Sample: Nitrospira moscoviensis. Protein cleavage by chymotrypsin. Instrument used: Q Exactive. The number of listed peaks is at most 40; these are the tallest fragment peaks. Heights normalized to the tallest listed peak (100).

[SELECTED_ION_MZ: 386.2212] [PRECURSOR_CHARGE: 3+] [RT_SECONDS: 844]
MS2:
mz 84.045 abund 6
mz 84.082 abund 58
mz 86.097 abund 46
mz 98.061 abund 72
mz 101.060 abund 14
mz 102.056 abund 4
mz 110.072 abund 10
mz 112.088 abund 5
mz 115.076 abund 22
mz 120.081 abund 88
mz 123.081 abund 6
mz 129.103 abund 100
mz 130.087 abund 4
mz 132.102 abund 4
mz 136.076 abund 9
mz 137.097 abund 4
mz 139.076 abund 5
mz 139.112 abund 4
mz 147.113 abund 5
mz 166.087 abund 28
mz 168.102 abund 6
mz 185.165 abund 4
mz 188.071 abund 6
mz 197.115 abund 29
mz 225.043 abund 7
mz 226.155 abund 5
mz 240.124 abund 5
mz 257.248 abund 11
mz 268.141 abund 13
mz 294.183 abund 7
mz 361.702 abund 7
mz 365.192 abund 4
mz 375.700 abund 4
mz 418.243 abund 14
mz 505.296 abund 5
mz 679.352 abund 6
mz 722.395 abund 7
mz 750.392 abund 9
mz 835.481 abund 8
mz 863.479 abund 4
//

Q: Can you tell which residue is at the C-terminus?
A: Phenylalanine, written F.

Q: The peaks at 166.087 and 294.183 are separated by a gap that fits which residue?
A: The peaks are 128.096 apart, matching lysine (K) with residue mass 128.095.

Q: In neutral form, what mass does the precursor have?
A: From (m/z − 1.00728) × 3 we get 1155.642 Da.

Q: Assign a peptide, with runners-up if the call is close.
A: [-17.0265]-QRPKGEAIKF
Est. probability: 99%
Close rivals: none found

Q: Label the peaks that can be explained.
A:
| m/z | ion |
|---|---|
| 84.05 | a1 |
| 84.08 | imm K-NH3 |
| 86.10 | imm L/I |
| 102.06 | imm E |
| 112.09 | imm R-NH3 |
| 120.08 | imm F |
| 166.09 | y1 |
| 268.14 | b2 |
| 294.18 | y2 |
| 365.19 | b3 |
| 375.70 | b7²⁺ |
| 679.35 | b6 |
| 722.40 | a7 |
| 750.39 | b7 |
| 835.48 | a8 |
| 863.48 | b8 |

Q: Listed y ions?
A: y1 and y2.

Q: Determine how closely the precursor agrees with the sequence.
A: Against the calculated m/z of 386.2206, the error is +1.5 ppm.

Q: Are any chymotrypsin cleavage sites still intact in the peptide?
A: Missed cleavages: none.

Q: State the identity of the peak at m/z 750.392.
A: m/z 750.392 is assigned as b7, that is, the first 7 residues (QRPKGEA), charge 1+.